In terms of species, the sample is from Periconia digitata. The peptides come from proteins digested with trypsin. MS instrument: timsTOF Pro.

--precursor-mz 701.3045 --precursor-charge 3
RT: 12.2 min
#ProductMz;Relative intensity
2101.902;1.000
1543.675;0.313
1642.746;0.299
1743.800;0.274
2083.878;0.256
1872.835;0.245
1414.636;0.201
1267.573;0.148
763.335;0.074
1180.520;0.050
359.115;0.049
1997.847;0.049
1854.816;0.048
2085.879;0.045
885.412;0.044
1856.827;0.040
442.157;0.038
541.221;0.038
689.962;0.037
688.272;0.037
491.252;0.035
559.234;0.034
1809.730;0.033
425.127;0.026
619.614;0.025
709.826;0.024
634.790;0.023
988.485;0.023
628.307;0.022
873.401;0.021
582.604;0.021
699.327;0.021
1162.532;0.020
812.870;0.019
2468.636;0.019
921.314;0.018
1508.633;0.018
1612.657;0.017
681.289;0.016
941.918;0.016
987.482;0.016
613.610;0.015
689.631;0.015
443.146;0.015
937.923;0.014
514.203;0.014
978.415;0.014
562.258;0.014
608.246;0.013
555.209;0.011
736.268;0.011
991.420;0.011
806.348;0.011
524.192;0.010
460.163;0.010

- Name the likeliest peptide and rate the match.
  * DNETVEFSGHTDAAHAGSTR	0.99

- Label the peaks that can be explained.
  m/z 491.252: y5
m/z 628.307: y6 +H
m/z 885.412: y9 +DAA
m/z 562.258: y11^2 +HT
m/z 1180.520: y12 +G
m/z 1267.573: y13 +S
m/z 1414.636: y14 +F
m/z 1543.675: y15 +E
m/z 1642.746: y16 +V
m/z 1743.800: y17 +T
m/z 1872.835: y18 +E
m/z 359.115: b3 +DNE
m/z 460.163: b4 +T
m/z 559.234: b5 +V
m/z 688.272: b6 +E
m/z 806.348: b15^2
m/z 1162.532: y12-18
m/z 763.335: y15-18^2
m/z 812.870: y16-18^2
m/z 1854.816: y18-18
m/z 442.157: b4-18
m/z 443.146: b4-17
m/z 541.221: b5-18
m/z 1809.730: b18-17
m/z 2101.902: prec

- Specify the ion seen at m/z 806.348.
  It is b15^2 at m/z 806.348: the first 15 residues (DNETVEFSGHTDAAH), charge 2+.

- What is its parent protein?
  Eukaryotic translation initiation factor 4E (PDIGIT_LOCUS9134, A0A9W4UIN9), residues 223 to 242.

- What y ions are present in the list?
  y5, y6, y9, y11, y12, y13, y14, y15, y16, y17 and y18.